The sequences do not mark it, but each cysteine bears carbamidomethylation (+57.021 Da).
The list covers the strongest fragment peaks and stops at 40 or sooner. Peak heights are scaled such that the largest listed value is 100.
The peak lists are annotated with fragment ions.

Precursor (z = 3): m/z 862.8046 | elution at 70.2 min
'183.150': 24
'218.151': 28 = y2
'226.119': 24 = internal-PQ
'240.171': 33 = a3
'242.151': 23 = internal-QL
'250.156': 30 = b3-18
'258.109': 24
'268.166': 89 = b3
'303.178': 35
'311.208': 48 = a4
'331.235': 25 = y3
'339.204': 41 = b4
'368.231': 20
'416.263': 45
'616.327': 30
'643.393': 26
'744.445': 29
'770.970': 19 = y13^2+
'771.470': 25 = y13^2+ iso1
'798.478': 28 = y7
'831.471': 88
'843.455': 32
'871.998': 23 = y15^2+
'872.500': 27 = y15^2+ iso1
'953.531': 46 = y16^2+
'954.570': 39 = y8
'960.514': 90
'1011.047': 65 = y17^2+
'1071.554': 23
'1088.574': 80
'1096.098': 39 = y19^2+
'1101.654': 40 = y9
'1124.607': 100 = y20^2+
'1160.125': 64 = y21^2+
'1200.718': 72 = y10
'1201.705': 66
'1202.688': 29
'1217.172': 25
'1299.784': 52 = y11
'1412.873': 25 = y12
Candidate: GPLAGGIDYSDQLVVFRPQLELAK
Match probability: 99%
Lower-ranked matches: -
Mods: none
Calculated monoisotopic mass: 2585.3853 Da
Precursor error: +2.6 ppm
Explained intensity: 60%
Backbone bonds with an ion: 15 of 23
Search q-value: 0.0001
Observed mass: 2585.392 Da
Order not shown by the fragments: G1-L3, G6-I7, S10-D11, P18-E21, A23-K24

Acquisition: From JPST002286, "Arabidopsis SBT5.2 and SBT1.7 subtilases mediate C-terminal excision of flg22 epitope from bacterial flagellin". Digestion was done with trypsin. The instrument was Q Exactive, and the fragmentation method was HCD.